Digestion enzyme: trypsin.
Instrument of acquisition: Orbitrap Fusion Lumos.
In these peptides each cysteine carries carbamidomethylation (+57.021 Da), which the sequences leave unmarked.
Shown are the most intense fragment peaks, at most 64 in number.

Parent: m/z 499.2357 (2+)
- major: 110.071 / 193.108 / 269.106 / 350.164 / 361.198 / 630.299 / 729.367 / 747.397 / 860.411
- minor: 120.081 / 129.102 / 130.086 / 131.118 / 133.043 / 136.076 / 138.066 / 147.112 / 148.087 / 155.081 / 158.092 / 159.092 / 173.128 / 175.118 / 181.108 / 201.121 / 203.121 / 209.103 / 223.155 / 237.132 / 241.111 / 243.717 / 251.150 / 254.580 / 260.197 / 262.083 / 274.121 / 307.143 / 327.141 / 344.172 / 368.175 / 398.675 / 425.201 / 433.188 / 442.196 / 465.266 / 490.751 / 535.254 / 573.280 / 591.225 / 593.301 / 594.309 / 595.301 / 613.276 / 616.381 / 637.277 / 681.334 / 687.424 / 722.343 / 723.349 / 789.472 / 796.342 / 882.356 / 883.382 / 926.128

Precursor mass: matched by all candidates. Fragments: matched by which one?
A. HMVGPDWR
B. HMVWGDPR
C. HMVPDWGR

Candidate A: HMVGPDWR.

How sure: 0.99
Fragment assignments:
- 110.071: imm. H
- 155.081: internal-GP
- 158.092: y1-NH3
- 159.092: imm. W
- 175.118: y1
- 241.111: a2
- 269.106: b2
- 307.143: y5-NH3++
- 344.172: y2-NH3
- 350.164: b3-H2O
- 361.198: y2
- 368.175: b3
- 425.201: b4
- 573.280: y4
- 613.276: y5-NH3
- 630.299: y5
- 637.277: b6
- 729.367: y6
- 860.411: y7